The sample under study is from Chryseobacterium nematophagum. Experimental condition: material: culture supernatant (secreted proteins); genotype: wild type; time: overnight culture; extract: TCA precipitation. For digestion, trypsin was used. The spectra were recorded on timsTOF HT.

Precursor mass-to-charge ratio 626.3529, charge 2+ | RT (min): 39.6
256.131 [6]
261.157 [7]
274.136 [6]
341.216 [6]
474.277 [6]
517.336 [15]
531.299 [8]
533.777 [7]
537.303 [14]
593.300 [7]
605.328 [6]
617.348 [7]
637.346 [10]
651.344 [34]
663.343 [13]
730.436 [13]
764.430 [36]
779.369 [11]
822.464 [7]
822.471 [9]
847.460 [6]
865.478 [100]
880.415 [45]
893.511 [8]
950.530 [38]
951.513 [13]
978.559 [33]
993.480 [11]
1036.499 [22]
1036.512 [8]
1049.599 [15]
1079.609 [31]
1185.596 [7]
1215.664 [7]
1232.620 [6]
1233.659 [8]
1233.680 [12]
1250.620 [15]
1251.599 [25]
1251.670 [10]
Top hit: TATLTLNYLNK, 99%
Modifications: none; Chemical formula: C56H94N14O18; Precursor mass error: +3.3 ppm; Matched intensity: 44%; Cleavages seen: 7 of 10; Protein match: Gliding motility-associated C-terminal domain-containing protein (D1632_12900, A0A3M7L6Z6); Location: 404-414; Protein's organism: Chryseobacterium nematophagum; Measured neutral mass: 1250.691 Da; Order not shown by the fragments: T1-A2, Y8-L9, N10-K11
Peaks accounted for:
y7: 865.478
y6: 764.430
y5: 651.344
y8: 978.559
y9: 1079.609
y4: 537.303
y9-H2O++: 531.299
prec-H2O++: 617.348
y2: 261.157
b3-H2O: 256.131
b3: 274.136
y7-H2O: 847.460
Likely interfering peptide: NSVGYNVGLSLK, charge 2, m/z 625.84; its peaks: y5 517.336, y8 893.511, y9 950.530, y10 1049.599